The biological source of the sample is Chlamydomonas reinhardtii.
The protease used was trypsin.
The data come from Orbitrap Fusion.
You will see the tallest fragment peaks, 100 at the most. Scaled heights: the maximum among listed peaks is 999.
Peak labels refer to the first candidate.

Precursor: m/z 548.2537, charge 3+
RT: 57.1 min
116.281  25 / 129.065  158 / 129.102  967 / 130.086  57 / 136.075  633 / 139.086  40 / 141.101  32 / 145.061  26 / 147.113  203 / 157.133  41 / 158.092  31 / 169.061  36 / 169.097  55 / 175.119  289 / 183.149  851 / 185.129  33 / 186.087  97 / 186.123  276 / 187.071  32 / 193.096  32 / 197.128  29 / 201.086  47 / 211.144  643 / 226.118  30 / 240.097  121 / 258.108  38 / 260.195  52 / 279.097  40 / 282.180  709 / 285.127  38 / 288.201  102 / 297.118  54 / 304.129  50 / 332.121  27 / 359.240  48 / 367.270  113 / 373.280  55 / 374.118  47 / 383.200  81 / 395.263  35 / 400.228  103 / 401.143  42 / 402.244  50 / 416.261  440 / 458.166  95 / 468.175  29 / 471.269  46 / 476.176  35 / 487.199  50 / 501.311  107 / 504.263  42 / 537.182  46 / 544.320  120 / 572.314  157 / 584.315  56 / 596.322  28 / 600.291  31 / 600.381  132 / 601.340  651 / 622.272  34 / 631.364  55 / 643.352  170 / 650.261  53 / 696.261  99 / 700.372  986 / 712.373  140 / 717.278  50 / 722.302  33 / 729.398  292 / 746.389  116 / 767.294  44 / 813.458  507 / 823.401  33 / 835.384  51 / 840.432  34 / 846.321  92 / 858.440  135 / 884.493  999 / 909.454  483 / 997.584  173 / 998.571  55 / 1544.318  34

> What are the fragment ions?
y6+ (601.34); imm. Y (136.08); y4+ (416.26); y7+ (729.40); y1+ (175.12); y7-NH3+ (712.37); y8+ (858.44); int(GAE-H2O) (240.10); y5+ (544.32); y2+ (288.20); b7-H2O+ (696.26); y6-NH3+ (584.32); y3+ (359.24); b8-H2O+ (767.29); int(GAE) (258.11); b2-H2O+ (169.06); b5-H2O+ (476.18); y8-H2O+ (840.43); b2+ (187.07); y1-NH3+ (158.09); b3-H2O+ (332.12)

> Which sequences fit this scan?
EGYSGYGAEQGQGALR 99%

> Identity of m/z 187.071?
The m/z 187.071 peak is b2+, meaning the first 2 residues (EG), charge 1+.

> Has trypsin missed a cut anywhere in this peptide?
None present.